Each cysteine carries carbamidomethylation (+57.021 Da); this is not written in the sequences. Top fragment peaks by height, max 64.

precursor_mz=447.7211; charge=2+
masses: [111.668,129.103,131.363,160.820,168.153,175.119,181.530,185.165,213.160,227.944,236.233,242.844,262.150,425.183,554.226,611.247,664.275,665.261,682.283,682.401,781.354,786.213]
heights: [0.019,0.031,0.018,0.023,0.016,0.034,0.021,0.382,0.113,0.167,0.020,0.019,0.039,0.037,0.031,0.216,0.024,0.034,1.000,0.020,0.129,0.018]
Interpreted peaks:
mz,ion
175.12,y1+ +R
262.15,y2+ +S
425.18,y3+ +M[+31.9898]
554.23,y4+ +E
611.25,y5+ +G
682.28,y6+ +A
781.35,y7+ +V
213.16,b2+ +LV
664.28,y6-H2O+
665.26,y6-NH3+
185.17,a2+
Candidate sequences:
- LVAGEM[+31.9898]SR | 90%
Modifications: dioxidation on M6 | Calculated mass: 893.4277 Da | Precursor error: -0.0 ppm | Bond coverage: 7 of 7 | Protein: 3-hydroxyacyl-CoA dehydrogenase type-2 (Hsd17b10, G5BAY5) | Species: Heterocephalus glaber | Precursor neutral mass: 893.428 Da | Order not shown by the fragments: none

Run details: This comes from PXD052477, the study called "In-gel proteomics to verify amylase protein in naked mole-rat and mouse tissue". Species in the dataset: Mus musculus and Heterocephalus glaber. Sample conditions: extract: in-gel tryptic digest. The protein sample was treated with trypsin for digestion. Spectra were recorded on Orbitrap Exploris 480 using HCD fragmentation.